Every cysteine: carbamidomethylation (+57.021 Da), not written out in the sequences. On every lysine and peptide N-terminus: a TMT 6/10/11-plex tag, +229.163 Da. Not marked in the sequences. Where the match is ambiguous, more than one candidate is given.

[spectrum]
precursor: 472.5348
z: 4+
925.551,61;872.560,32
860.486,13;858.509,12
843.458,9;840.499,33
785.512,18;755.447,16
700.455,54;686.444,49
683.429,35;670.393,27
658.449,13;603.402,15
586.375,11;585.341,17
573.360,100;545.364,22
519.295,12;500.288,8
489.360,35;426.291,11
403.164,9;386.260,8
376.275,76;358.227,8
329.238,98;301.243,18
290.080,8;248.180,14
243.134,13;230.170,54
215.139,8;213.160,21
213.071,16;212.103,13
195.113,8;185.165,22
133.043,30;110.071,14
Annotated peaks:
b3	573.360
b1	329.238
y1	376.275
tag ion	230.170
y4	700.455
b4	686.444
y4-NH3	683.429
y2	489.360
imm(C(cam))	133.043
LV-CO internal	185.165
a3	545.364
LV internal	213.160
a1	301.243
b5	785.512
y3	603.402
PN internal	212.103
y5	860.486
a4	658.449
LE internal	243.134
y3-NH3	586.375
b2	426.291
LEC internal	403.164
y5-NH3	843.458
LE-CO internal	215.139
EC internal	290.080
Suggested sequence: VPFLVLECPNLK (firm, 99%)
Modified residues: only the fixed ones
Chemical formula: C83[13C]8H149N17[15N]2O21S
Monoisotopic mass: 1886.1105 Da
Bonds covered: 10 of 11
Order not shown by the fragments: L6-E7

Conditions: Source species: Homo sapiens. The sample: material: esophageal biopsy; multiplexed: Barrett's esophagus, paired adjacent normal and non-Barrett's control biopsies. Digestion enzyme: trypsin. Acquired on Q Exactive HF-X. Note that fragments of known charge are reported as if singly charged.